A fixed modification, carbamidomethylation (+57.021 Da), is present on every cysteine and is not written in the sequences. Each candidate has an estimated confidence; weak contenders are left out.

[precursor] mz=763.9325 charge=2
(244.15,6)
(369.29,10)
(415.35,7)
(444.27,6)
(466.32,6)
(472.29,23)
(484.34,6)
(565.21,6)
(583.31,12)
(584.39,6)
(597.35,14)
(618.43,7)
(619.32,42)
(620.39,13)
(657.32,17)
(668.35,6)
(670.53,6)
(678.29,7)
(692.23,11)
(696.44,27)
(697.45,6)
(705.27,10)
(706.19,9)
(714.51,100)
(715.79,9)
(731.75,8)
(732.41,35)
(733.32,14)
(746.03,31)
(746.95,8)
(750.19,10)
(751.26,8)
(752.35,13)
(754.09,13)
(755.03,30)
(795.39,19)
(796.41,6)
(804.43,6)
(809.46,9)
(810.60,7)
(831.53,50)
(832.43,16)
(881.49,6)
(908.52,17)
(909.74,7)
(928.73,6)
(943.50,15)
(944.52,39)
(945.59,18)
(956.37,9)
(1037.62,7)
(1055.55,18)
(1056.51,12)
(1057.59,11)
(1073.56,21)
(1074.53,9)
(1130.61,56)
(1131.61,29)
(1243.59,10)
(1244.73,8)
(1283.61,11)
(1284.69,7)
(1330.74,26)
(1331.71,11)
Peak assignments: 244.15 y2, 415.35 y4, 472.29 y5, 619.32 y6, 732.41 y7, 831.53 y8, 944.52 y9, 1073.56 y10, 1130.61 y11, 1243.59 y12, 1330.74 y13, 714.51 y14 2+, 583.31 b6, 696.44 b7, 795.39 b8, 908.52 b9, 1283.61 b13, 565.21 b6-H2O, 678.29 b7-H2O, 1037.62 b10-H2O, 369.29 a4, 668.35 a7, 1055.55 b10 or y10-H2O, 755.03 precursor-H2O 2+, 584.39 b6 M+1, 620.39 y6 M+1, 697.45 b7 M+1, 733.32 y7 M+1, 796.41 b8 M+1, 832.43 y8 M+1, 945.59 y9 M+1, 1074.53 y10 M+1, 1131.61 y11 M+1, 1244.73 y12 M+1, 1284.69 b13 M+1, 1331.71 y13 M+1
Best hit: VPSLGEIVLFGGNPK
P(correct): 99%
Formula: C71H115N17O20 | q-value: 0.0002 | Species: Ceratopteris richardii | Precursor neutral mass: 1525.850 Da | Order not fixed by the main ion series: G12-N13, P14-K15

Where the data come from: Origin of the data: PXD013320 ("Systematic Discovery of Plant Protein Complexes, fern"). The specimen is from Ceratopteris richardii. Experimental condition: run type: fraction series; material: frond extract; extract: native extract, size exclusion chromatography. Protease for the digest: trypsin. What were the spectra measured on? Orbitrap Fusion. Fragment tolerance: 0.5 m/z.